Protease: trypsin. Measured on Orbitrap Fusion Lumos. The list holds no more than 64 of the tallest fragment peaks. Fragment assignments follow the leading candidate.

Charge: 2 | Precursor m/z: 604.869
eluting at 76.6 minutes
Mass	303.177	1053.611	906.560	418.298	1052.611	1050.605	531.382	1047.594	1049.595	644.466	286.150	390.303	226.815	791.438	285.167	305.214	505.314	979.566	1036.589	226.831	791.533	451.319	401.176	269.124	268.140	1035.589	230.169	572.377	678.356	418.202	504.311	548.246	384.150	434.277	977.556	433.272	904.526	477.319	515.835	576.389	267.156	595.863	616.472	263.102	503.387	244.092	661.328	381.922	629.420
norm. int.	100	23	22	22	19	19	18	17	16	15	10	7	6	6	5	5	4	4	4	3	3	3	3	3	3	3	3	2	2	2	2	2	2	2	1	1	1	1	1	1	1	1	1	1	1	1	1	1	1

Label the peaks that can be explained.
303.177 (y2), 418.202 (y3), 678.356 (y5), 791.438 (y6), 418.298 (b1), 531.382 (b2), 644.466 (b3), 791.533 (b4), 906.560 (b5), 285.167 (y2-H2O), 286.150 (y2-NH3), 401.176 (y3-NH3), 548.246 (y4-NH3), 661.328 (y5-NH3), 390.303 (a1), 503.387 (a2), 616.472 (a3), 595.863 (precursor-H2O 2+), 244.092 (int(DQ)), 263.102 (int(FD)), 305.214 (tag ion)

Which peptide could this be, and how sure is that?
[TMTpro]-IILFDQR (fairly high)

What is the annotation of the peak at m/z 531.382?
The m/z 531.382 peak is b2, meaning the first 2 residues (II), charge 1+.

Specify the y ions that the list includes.
y2, y3, y5 and y6.

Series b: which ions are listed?
b1, b2, b3, b4 and b5.